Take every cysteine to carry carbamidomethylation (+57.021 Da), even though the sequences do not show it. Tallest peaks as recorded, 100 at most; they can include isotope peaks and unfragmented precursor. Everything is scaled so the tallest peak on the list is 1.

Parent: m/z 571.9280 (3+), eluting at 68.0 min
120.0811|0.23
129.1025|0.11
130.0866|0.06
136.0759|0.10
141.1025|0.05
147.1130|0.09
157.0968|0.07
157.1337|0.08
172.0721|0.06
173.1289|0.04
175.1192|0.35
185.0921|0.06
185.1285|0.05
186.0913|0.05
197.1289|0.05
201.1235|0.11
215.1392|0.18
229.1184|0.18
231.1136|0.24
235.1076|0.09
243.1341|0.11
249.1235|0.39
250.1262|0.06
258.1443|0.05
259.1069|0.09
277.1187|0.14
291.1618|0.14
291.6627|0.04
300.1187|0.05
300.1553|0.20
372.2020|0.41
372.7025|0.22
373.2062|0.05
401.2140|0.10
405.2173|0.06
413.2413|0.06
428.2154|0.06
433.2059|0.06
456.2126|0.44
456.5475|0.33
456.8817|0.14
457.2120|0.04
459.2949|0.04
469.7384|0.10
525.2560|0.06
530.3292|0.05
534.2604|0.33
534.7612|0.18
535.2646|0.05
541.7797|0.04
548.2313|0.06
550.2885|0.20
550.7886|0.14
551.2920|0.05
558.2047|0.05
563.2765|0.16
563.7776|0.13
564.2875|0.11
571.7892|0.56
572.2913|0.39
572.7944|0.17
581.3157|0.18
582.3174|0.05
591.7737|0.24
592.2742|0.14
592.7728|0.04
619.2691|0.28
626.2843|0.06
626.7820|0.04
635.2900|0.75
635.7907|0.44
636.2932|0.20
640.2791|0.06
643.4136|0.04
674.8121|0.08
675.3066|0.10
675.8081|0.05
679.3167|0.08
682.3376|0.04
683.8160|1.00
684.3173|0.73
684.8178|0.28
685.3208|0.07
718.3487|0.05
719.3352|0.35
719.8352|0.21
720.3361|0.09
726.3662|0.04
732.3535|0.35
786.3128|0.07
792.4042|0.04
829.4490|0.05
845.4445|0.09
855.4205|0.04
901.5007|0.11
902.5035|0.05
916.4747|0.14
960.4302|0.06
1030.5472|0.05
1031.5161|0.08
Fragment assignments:
m/z 175.1192: y1
m/z 581.3157: y4
m/z 291.1618: y4++
m/z 405.2173: y6++
m/z 469.7384: y7++
m/z 534.2604: y8++
m/z 591.7737: y9++
m/z 635.2900: y10++
m/z 683.8160: y11++
m/z 456.2126: y11+++
m/z 719.3352: y12++
m/z 277.1187: b2
m/z 564.2875: y4-NH3
m/z 679.3167: y5-NH3
m/z 792.4042: y6-NH3
m/z 525.2560: y8-H2O++
m/z 626.2843: y10-H2O++
m/z 674.8121: y11-H2O++
m/z 675.3066: y11-NH3++
m/z 259.1069: b2-H2O
m/z 249.1235: a2
m/z 157.0968: int. PS-CO
m/z 185.0921: int. PS
m/z 201.1235: int. LD-CO
m/z 215.1392: int. EL-CO
m/z 229.1184: int. LD
m/z 243.1341: int. EL
m/z 300.1187: int. PSD
m/z 558.2047: int. PSDEE
m/z 120.0811: F immonium
m/z 136.0759: Y immonium
m/z 250.1262: a2 iso1
m/z 291.6627: y4++ iso1
m/z 456.5475: y11+++ iso1
m/z 456.8817: y11+++ iso2
m/z 457.2120: y11+++ iso3
m/z 534.7612: y8++ iso1
m/z 535.2646: y8++ iso2
m/z 582.3174: y4 iso1
m/z 592.2742: y9++ iso1
m/z 592.7728: y9++ iso2
m/z 626.7820: y10-H2O++ iso1
m/z 635.7907: y10++ iso1
m/z 636.2932: y10++ iso2
m/z 675.8081: y11-NH3++ iso1
m/z 684.3173: y11++ iso1
m/z 684.8178: y11++ iso2
m/z 685.3208: y11++ iso3
m/z 719.8352: y12++ iso1
m/z 720.3361: y12++ iso2
First choice: EFAPSDEELDSYRR
Confidence in the match: 99%
Molecular formula: C73H108N20O28
Precursor mass error: -1.2 ppm
Share of listed intensity explained: 62%
Protein's organism: Homo sapiens
Order not shown by the fragments: E1-F2, L9-D10, S11-R13

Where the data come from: This sample is of Homo sapiens origin. Sample details: run type: fraction series; strain: HEK293; material: cells; dose: 250 µg peptide; fraction: 02. Protease for the digest: trypsin. The technique used to fragment the peptides was HCD.